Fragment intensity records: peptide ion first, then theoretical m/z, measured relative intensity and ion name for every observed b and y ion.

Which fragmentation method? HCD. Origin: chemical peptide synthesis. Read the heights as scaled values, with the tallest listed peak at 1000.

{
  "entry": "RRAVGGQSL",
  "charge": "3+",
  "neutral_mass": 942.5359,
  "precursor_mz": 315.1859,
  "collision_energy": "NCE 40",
  "peak_mz": [132.102,157.108,192.627,219.134,242.161,270.672,299.183,313.210,363.212,540.336,597.358,725.417],
  "height": [922,625,364,210,65,473,1000,71,221,223,548,119],
  "ion": ["y1","b2 2+","b3 2+","y2","b4 2+","b5 2+","b6 2+","b2","b7 2+","b5","b6","b7"]
}

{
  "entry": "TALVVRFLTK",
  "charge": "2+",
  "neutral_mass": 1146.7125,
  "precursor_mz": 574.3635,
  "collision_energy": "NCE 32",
  "peak_mz": [147.113,173.092,248.160,286.176,320.711,361.245,382.245,385.245,394.245,431.779,450.787,484.313,488.321,501.311,508.313,523.840,640.414,664.414,763.482,787.482,862.551,900.567,975.635,1001.614,1046.672],
  "height": [362,1000,427,648,23,44,16,130,30,141,9,14,967,12,62,343,90,193,643,110,728,302,569,176,54],
  "ion": ["y1","b2","y2","b3","b6 2+","y3","y6 2+","b4","b7 2+","y7 2+","b8 2+","b5","y8 2+","b9 2+","y4","y9 2+","b6","y5","y6","b7","y7","b8","y8","b9","y9"]
}

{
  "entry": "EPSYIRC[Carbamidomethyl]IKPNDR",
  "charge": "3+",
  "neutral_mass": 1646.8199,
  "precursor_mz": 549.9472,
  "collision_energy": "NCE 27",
  "peak_mz": [175.119,227.103,251.124,315.172,404.189,451.729,501.242,529.780,586.322,629.337,667.854,711.370,737.361,742.421,759.896],
  "height": [218,24,146,58,27,38,1000,120,176,156,66,363,83,24,48],
  "ion": ["y1","b2","y4 2+","y5 2+","y3","y7 2+","y4","y8 2+","y9 2+","y5","y10 2+","y11 2+","b12 2+","y6","y12 2+"]
}

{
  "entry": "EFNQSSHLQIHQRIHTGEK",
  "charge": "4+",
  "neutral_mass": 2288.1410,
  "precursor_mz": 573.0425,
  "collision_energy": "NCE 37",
  "peak_mz": [147.113,276.155,333.177,434.225,532.962,553.297,590.983,609.839,673.868,730.410,798.940,840.469,842.456,885.972,968.527,1105.586,1218.670],
  "height": [911,163,409,540,426,790,338,424,646,1000,246,204,473,316,322,358,197],
  "ion": ["y1","y2","y3","y4","y13 3+","y9 2+","y15 3+","y10 2+","y11 2+","y12 2+","y13 2+","y7","y14 2+","y15 2+","y8","y9","y10"]
}

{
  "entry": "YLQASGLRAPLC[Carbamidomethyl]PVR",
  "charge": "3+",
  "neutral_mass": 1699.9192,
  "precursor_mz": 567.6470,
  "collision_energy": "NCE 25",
  "peak_mz": [175.119,186.124,266.139,277.155,371.240,405.213,445.248,476.250,480.767,484.777,531.271,541.319,563.282,569.829,613.345,644.355,648.864,712.893,714.377,741.408,769.435,812.445],
  "height": [6,1,1,129,18,67,1,23,4,14,15,14,5,97,240,2,503,1000,11,11,101,6],
  "ion": ["y1","y3 2+","y4 2+","b2","y3","b3","b8 2+","b4","b9 2+","y8 2+","y4","y9 2+","b5","y10 2+","y11 2+","y5","y12 2+","y13 2+","b13 2+","y6","y14 2+","y7"]
}

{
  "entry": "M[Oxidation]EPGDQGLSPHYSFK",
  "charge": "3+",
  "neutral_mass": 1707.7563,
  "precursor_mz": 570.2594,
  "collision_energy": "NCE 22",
  "peak_mz": [147.113,277.085,381.213,389.698,433.214,489.756,518.267,544.277,546.186,582.296,639.809,668.320,681.336,716.846,731.266,778.388,781.368,844.351,865.420,978.504,1035.526],
  "height": [5,179,9,24,23,4,9,10,5,17,10,24,3,1000,24,40,14,8,34,3,12],
  "ion": ["y1","b2","y3","y6 2+","y7 2+","y8 2+","y9 2+","y4","b5","y10 2+","y11 2+","y12 2+","y5","y13 2+","b7","y6","y14 2+","b8","y7","y8","y9"]
}